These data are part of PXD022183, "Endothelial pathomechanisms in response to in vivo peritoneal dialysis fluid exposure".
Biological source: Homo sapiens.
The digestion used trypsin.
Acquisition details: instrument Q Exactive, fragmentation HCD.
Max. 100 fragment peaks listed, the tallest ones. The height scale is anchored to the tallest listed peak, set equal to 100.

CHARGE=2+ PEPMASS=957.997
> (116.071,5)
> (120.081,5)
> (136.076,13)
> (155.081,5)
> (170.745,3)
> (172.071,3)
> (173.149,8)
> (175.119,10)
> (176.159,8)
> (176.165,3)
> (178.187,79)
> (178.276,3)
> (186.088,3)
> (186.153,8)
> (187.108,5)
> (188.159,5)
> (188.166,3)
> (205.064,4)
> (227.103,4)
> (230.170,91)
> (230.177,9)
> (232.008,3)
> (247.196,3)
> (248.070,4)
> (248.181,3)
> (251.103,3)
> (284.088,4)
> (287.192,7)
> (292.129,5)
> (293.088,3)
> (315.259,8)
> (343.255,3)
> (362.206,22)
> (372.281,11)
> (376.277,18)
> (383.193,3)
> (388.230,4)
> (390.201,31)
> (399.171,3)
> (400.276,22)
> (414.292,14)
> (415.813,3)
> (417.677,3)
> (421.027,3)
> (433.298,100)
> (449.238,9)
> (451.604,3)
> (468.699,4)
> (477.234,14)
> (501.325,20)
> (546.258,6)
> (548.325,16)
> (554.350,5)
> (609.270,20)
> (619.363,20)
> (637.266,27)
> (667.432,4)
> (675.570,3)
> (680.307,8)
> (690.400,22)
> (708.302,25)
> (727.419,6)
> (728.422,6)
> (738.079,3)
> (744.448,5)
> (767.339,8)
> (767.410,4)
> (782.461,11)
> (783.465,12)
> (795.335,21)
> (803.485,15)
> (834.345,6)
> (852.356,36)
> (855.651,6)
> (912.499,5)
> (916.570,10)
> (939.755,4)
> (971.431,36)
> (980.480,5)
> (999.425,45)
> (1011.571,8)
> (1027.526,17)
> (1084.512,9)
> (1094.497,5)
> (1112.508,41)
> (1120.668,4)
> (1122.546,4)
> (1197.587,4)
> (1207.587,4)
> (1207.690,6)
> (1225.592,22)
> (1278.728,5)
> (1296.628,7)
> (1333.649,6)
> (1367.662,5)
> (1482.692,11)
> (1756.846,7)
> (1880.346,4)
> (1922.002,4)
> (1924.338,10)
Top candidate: (+229.16)-C(+57.02)SC(+57.02)ASGFLLAADGK(+229.16), 99%
Molecular formula: C76[13C]8H137N19[15N]2O25S2
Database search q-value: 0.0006
Assignments:
Imm-F 120.081
cleaved tag 230.170
int. SC(+57.02) 248.070
int. SGF 292.129
a1 362.206
y1 376.277
b1 390.201
y2 433.298
a2 449.238
b2 477.234
y3 548.325
a3 609.270
y4 619.363
b3 637.266
a4 680.307
y5 690.400
b4 708.302
a5 767.339
b5 795.335
y6 803.485
b6-H2O 834.345
b6 852.356
y7 916.570
a7 971.431
b7 999.425
a8 1084.512
b8-H2O 1094.497
b8 1112.508
y9 1120.668
b9-H2O 1207.587
y10 1207.690
b9 1225.592
y11 1278.728
b10 1296.628
b11 1367.662
b12 1482.692